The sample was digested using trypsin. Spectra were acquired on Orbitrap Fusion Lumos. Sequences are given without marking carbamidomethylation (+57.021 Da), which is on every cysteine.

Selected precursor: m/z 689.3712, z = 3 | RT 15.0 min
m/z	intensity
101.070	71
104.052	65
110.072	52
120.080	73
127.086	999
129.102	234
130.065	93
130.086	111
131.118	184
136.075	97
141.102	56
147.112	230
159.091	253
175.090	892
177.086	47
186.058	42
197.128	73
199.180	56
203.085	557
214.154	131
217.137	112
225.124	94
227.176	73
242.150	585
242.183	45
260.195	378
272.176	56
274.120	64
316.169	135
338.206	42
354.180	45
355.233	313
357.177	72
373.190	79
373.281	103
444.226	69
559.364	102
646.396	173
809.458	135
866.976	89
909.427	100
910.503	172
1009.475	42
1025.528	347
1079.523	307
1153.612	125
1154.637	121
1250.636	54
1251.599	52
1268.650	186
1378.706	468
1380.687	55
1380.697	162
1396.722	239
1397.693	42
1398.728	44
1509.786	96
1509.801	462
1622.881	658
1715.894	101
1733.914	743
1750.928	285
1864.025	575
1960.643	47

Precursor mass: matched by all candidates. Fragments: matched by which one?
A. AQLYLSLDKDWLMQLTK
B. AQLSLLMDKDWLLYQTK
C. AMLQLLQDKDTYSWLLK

Answer: C (AMLQLLQDKDTYSWLLK). The b and y ion matches total 1 for A, 1 for B and 18 for C.

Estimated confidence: almost certain, 99%
Peak identities:
- 175.090: a2
- 1733.914: y14-NH3
- 1622.881: y13
- 242.150: int LQ
- 1864.025: y15
- 203.085: b2
- 1378.706: y11-H2O
- 1509.801: y12
- 260.195: y2
- 1025.528: y8
- 355.233: int LQL
- 1750.928: y14
- 159.091: W immonium
- 1396.722: y11
- 129.102: y1-H2O
- 147.112: y1
- 1268.650: y10
- 646.396: y5
- 910.503: y7
- 316.169: b3
- 809.458: y6
- 214.154: int LQ-CO
- 1153.612: y9
- 130.086: y1-NH3
- 373.281: y3
- 559.364: y4
- 136.075: Y immonium
- 866.976: y14-H2O++
- 373.190: int MLQ
- 227.176: int LL
- 357.177: int LQD
- 101.070: Q immonium
- 444.226: b4
- 104.052: M immonium
- 274.120: int SW
- 199.180: int LL-CO
- 1250.636: y10-H2O